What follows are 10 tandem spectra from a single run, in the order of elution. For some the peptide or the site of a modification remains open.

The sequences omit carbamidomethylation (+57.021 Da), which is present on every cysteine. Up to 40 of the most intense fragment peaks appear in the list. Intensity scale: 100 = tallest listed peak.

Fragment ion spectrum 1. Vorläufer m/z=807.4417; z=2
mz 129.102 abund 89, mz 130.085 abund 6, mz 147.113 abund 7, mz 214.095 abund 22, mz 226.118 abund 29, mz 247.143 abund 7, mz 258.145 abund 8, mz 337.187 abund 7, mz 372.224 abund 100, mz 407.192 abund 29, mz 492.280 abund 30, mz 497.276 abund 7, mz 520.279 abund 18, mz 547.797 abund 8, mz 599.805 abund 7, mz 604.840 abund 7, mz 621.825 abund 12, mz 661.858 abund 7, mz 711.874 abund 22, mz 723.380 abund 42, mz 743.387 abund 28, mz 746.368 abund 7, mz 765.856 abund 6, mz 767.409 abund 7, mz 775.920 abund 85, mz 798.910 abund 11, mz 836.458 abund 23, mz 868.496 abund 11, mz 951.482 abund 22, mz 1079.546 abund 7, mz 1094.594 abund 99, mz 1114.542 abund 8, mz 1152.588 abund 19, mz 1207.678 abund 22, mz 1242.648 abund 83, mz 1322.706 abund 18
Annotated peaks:
- y(1)-H2O, 129.102
- y(1)-NH3, 130.085
- y(1), 147.113
- int PQ, 226.118
- y(2)-NH3, 258.145
- y(3), 372.224
- b(3), 407.192
- a(4), 492.280
- b(4), 520.279
- y(9)^2, 547.797
- b(10)^2, 621.825
- y(11)^2, 661.858
- y(6)-NH3, 723.380
- y(12)^2, 743.387
- b(6), 746.368
- y(7), 868.496
- y(9), 1094.594
- y(10), 1207.678
- b(10), 1242.648
- y(11), 1322.706
Best candidate: KYDLPEKRPDPQK
Reliability: 90%
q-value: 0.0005

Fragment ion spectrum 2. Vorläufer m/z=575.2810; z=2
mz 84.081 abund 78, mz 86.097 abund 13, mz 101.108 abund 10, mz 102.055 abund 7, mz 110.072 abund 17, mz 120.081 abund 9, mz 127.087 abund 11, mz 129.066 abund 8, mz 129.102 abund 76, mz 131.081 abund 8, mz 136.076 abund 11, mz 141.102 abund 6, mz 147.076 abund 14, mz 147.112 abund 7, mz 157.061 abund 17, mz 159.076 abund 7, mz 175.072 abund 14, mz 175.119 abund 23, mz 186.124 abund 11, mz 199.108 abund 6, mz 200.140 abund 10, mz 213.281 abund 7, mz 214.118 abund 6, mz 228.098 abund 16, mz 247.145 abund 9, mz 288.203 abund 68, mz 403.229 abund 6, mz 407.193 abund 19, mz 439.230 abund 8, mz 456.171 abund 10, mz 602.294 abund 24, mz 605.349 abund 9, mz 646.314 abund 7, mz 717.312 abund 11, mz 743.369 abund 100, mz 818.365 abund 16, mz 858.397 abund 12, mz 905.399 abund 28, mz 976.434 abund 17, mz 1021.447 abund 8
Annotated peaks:
- immonium K-NH3, 84.081
- immonium L/I, 86.097
- a(1), 101.108
- immonium Y, 136.076
- y(1), 175.119
- y(2), 288.203
- y(3), 403.229
- b(3), 407.193
- int PGADD, 456.171
- y(6), 646.314
- y(7), 743.369
- y(8), 858.397
- y(9), 1021.447
Best candidate: KYDPGADDLR
Reliability: 99%
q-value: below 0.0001
Likely co-fragmented peptide: SSASTDYYTR (2+, m/z 575.76): b(2) 175.072, y(3) 439.230, y(4) 602.294, y(6) 818.365, y(7) 905.399, y(8) 976.434

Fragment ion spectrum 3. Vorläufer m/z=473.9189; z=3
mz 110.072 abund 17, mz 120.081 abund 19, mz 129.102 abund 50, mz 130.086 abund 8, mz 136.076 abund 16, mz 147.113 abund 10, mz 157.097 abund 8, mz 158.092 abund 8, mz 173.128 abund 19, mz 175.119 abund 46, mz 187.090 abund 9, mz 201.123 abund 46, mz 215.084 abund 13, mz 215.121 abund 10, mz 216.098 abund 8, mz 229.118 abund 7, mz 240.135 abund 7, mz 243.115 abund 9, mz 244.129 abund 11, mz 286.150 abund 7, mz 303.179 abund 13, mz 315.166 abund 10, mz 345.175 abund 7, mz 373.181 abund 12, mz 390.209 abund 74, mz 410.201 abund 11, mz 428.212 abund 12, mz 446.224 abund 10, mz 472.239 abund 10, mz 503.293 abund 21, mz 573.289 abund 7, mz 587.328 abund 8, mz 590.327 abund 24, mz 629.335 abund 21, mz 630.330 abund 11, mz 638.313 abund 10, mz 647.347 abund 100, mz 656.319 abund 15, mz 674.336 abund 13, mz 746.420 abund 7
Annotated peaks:
- int VG-CO, 129.102
- int VG, 157.097
- y(1)-NH3, 158.092
- y(1), 175.119
- a(2), 201.123
- int SQ, 216.098
- b(2), 229.118
- int KD, 244.129
- y(2)-NH3, 286.150
- y(2), 303.179
- int KDT, 345.175
- y(3)-NH3, 373.181
- y(3), 390.209
- int KDTT, 446.224
- b(4), 472.239
- y(4), 503.293
- b(5), 573.289
- y(5), 590.327
- y(6)-H2O, 629.335
- y(6), 647.347
- b(6)-H2O, 656.319
- b(6), 674.336
- y(7), 746.420
Best candidate: DIKDTTVGSLSQR
Reliability: 99%
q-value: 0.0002

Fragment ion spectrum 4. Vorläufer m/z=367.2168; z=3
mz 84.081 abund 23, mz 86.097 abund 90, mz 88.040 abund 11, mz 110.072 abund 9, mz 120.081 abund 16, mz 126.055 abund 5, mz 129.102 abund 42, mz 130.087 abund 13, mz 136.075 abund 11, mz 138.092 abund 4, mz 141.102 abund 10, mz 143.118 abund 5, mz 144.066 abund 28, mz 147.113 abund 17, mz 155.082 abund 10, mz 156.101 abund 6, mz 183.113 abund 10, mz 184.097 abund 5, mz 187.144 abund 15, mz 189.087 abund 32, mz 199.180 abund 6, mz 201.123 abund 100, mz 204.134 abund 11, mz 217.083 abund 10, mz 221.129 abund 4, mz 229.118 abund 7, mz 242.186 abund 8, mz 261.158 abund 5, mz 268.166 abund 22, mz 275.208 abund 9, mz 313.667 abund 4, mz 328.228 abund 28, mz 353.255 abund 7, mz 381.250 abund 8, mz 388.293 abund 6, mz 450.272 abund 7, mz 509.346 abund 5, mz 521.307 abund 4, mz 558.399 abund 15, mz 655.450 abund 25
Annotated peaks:
- immonium K-NH3, 84.081
- immonium L/I, 86.097
- a(1), 88.040
- y(1)-H2O, 129.102
- y(1)-NH3, 130.087
- y(1), 147.113
- int PG, 155.082
- int DT-CO, 189.087
- a(2), 201.123
- int DT, 217.083
- b(2), 229.118
- int LK, 242.186
- int PGL, 268.166
- y(2), 275.208
- y(6)^2, 328.228
- int PGLL, 381.250
- y(3), 388.293
- int PGLLK, 509.346
- y(5), 558.399
- y(6), 655.450
Best candidate: DLDTPGLLKK
Reliability: 99%
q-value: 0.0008

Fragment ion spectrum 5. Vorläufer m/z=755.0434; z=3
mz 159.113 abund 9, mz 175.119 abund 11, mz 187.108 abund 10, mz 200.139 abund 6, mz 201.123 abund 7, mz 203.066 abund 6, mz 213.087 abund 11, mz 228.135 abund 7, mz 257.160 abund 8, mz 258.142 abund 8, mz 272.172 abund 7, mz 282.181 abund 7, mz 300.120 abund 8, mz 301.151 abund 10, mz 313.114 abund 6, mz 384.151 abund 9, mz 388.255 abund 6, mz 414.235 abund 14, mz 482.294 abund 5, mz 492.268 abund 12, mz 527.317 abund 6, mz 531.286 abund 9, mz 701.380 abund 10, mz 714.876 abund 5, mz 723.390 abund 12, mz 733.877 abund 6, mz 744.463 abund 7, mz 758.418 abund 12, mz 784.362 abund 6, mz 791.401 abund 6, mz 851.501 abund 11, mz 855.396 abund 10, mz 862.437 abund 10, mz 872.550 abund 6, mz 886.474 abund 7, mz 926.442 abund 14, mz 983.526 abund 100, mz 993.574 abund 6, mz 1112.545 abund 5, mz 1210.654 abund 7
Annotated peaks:
- a(2), 159.113
- b(2), 187.108
- y(2)-H2O, 257.160
- y(2)-NH3, 258.142
- y(3), 388.255
- y(7), 744.463
- y(8), 872.550
Best candidate: VSDDDGSLDMEQVKSGVIIQK
Reliability: 60%
Likely co-fragmented peptide: ISVNLPQGAVSPATR (2+, m/z 755.42): y(1) 175.119, b(2) 201.123, b(4) 414.235, b(5) 527.317, y(5) 531.286, y(8) 758.418, y(9) 886.474, y(10) 983.526, y(12) 1210.654

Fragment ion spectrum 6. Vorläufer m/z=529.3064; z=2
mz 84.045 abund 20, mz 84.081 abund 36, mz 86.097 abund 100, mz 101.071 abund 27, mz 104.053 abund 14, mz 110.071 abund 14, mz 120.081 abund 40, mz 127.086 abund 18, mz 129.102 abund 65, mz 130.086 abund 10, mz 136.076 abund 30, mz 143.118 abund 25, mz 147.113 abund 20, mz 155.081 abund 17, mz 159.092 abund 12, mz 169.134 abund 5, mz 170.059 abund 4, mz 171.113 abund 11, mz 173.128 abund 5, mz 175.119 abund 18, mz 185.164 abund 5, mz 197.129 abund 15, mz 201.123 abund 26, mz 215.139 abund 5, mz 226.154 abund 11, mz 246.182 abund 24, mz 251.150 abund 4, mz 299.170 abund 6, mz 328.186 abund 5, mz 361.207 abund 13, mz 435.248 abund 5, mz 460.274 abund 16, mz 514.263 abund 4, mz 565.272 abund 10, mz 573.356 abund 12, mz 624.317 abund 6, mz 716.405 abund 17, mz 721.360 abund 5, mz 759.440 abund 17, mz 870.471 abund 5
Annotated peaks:
- immonium Q-NH3, 84.045
- immonium K-NH3, 84.081
- immonium L/I, 86.097
- immonium Q, 101.071
- y(1)-H2O, 129.102
- y(1)-NH3, 130.086
- a(2), 143.118
- y(1), 147.113
- immonium W, 159.092
- b(2), 171.113
- y(2), 246.182
- b(3), 299.170
- int LVD, 328.186
- y(3), 361.207
- y(7)-H2O^2, 435.248
- y(4), 460.274
- int WLVD, 514.263
- y(5), 573.356
- y(6), 759.440
- y(7)-NH3, 870.471
Best candidate: VAQWLVDVK
Reliability: 99%
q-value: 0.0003

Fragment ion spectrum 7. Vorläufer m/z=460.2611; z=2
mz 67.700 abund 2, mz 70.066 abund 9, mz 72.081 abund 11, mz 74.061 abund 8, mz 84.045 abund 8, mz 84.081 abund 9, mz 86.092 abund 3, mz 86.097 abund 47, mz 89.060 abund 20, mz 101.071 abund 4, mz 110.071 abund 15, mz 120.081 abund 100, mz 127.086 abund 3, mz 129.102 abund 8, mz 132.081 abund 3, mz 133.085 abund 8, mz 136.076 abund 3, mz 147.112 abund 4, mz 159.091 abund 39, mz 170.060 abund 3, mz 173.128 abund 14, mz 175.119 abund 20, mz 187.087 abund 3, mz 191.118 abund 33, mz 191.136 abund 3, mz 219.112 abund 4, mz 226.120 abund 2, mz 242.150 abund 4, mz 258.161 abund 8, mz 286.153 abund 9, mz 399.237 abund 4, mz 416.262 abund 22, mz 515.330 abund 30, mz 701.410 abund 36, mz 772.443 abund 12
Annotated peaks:
- immonium V, 72.081
- immonium Q-NH3, 84.045
- immonium L/I, 86.097
- immonium Q, 101.071
- immonium F, 120.081
- immonium W, 159.091
- y(1), 175.119
- a(2), 191.118
- b(2), 219.112
- int LQ, 242.150
- y(2)-NH3, 286.153
- y(3)-NH3, 399.237
- y(3), 416.262
- y(4), 515.330
- y(5), 701.410
- y(6), 772.443
Best candidate: FAWVLQR
Reliability: 99%
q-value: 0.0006

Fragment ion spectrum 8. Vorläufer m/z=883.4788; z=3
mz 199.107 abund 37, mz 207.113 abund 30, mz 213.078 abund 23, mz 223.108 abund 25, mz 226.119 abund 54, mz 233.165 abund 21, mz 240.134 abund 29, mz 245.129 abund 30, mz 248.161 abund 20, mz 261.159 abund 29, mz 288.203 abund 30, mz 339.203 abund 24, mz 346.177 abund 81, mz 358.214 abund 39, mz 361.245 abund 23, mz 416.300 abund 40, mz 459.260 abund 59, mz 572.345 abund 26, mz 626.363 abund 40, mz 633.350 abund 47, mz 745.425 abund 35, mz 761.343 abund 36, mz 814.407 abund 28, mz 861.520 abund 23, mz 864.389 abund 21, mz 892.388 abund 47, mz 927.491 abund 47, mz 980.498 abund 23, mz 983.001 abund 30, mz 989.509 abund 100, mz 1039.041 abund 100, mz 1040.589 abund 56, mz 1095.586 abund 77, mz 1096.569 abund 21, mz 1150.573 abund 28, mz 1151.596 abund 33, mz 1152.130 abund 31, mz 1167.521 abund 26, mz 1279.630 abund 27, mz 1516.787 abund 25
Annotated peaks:
- b(2), 199.107
- int FL-CO, 233.165
- int PF, 245.129
- y(2), 248.161
- int FL, 261.159
- b(3), 346.177
- int PFL, 358.214
- y(3), 361.245
- b(4), 459.260
- b(5), 572.345
- y(18)-H2O^2, 980.498
- y(18)^2, 989.509
- y(19)^2, 1039.041
- y(20)^2, 1095.586
- y(21)^2, 1152.130
Best candidate: TPFLLVGTQSDLRDDASTIEKLTK
Reliability: 90%
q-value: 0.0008

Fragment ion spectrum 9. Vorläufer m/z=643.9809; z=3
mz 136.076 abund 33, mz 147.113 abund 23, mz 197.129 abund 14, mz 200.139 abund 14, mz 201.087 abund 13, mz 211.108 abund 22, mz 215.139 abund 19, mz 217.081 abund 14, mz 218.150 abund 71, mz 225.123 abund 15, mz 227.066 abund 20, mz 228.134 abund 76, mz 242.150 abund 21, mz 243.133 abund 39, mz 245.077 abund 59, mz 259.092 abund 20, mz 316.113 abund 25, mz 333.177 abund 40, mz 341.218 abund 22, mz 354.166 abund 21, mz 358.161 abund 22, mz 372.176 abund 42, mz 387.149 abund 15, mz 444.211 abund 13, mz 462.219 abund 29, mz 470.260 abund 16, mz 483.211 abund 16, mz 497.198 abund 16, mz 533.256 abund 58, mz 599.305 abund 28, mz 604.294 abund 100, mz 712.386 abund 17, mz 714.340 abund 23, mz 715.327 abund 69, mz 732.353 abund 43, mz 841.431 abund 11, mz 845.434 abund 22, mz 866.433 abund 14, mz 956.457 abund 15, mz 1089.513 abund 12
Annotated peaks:
- y(1), 147.113
- a(2), 200.139
- int AE, 201.087
- b(2)-NH3, 211.108
- int IE-CO, 215.139
- int ED-CO, 217.081
- y(2), 218.150
- int IE-H2O, 225.123
- int ED-H2O, 227.066
- b(2), 228.134
- int QI, 242.150
- int IE, 243.133
- int ED, 245.077
- int EE, 259.092
- int AED, 316.113
- y(3), 333.177
- b(3), 341.218
- int IEE-H2O, 354.166
- int LED, 358.161
- int IEE, 372.176
- int AAED, 387.149
- y(4)-H2O, 444.211
- y(4), 462.219
- b(4), 470.260
- y(5), 533.256
- b(5), 599.305
- y(6), 604.294
- b(6), 712.386
- y(7)-H2O, 714.340
- y(7)-NH3, 715.327
- y(7), 732.353
- b(7), 841.431
- y(8), 845.434
- b(8), 956.457
- y(10), 1089.513
Best candidate: VQIEELEDELQAAEDAK
Reliability: 99%
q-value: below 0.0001

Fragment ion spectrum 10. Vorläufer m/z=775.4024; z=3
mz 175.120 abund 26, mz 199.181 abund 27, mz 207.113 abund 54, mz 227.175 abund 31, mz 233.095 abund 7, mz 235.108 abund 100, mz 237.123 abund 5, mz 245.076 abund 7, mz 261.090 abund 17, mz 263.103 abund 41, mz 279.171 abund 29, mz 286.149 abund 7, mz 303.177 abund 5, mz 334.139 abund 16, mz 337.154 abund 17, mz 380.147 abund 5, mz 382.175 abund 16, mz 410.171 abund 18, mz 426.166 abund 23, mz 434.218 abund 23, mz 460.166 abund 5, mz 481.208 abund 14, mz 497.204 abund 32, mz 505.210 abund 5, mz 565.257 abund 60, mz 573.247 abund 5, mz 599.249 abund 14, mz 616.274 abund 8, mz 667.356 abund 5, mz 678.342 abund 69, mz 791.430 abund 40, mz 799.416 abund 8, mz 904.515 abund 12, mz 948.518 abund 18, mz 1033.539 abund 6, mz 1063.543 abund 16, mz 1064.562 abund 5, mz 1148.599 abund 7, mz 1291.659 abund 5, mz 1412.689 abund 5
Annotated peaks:
- y(1), 175.120
- a(2), 199.181
- b(2), 227.175
- int ED, 245.076
- y(2)-NH3, 286.149
- y(2), 303.177
- int TYD, 380.147
- y(3), 434.218
- int TNED, 460.166
- y(4), 565.257
- b(6)-NH3, 667.356
- y(5), 678.342
- y(6), 791.430
- b(7), 799.416
- y(7), 904.515
- y(8), 1033.539
- y(9), 1148.599
- b(11), 1291.659
- y(11), 1412.689
Best candidate: ILITNEDITYDELLLMMQR
Reliability: 99%
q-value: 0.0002

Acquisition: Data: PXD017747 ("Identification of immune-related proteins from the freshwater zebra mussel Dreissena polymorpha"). Sample from Dreissena polymorpha. Proteins were cut into peptides with trypsin. The experiment used Q Exactive HF as its mass spectrometer.